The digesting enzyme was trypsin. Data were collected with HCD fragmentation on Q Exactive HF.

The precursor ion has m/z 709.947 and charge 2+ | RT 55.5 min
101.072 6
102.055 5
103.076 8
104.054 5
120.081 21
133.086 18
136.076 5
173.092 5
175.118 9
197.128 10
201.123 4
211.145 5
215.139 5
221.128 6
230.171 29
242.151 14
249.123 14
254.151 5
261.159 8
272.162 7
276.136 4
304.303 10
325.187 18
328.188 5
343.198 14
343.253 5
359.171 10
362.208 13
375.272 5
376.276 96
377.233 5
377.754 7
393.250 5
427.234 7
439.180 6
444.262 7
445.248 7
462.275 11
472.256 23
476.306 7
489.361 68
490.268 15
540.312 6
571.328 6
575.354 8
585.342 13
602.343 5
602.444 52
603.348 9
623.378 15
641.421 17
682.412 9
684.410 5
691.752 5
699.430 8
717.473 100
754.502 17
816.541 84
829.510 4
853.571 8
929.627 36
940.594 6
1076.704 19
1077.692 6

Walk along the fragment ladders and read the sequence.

The precursor has m/z 709.947 and charge 2+, which gives a neutral mass of 1417.879 Da.

Series: y; read from: C-terminus; start: water plus a proton (19.018):
y1 376.276: +357.258 = K(+229.16)
y2 489.361: +113.085 = L/I
y3 602.444: +113.083 = L/I
y4 717.473: +115.029 = D
y5 816.541: +99.068 = V
y6 929.627: +113.086 = L/I
y7 1076.704: +147.077 = F
Remainder from the last y ion to MH+: 342.18 = possibly R + W

b series, read from the N-terminus, starting from a proton (1.007):
b(n) 242.151: +241.144 = possibly L/I + Q
b(n) 343.198: +101.047 = T
b(n) 490.268: +147.070 = F
b(n) 603.348: +113.080 = L/I

From these steps alone: [241.144]TFLVDLLK(tmt). Leu and Ile weigh the same, so both are written L.

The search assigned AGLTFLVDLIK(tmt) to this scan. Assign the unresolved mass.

241.144 = AGL (calculated 241.143)
Whole peptide: calculated 1417.875 Da, measured 1417.879.

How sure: 0.99
Ions assigned:
- a2, 101.072
- imm. F, 120.081
- int. LT-H2O, 197.128
- int. LT, 215.139
- int. TF-CO, 221.128
- tag ion, 230.171
- b3, 242.151
- int. TF, 249.123
- int. GLT-H2O, 254.151
- int. FL, 261.159
- int. GLT, 272.162
- b4-H2O, 325.187
- int. LVD, 328.188
- b4, 343.198
- int. LTF, 362.208
- y1, 376.276
- a5, 462.275
- b5-H2O, 472.256
- y2, 489.361
- b5, 490.268
- a6, 575.354
- b6-H2O, 585.342
- y3, 602.444
- b6, 603.348
- b7-H2O, 684.410
- y4, 717.473
- y5, 816.541
- y6, 929.627
- y7, 1076.704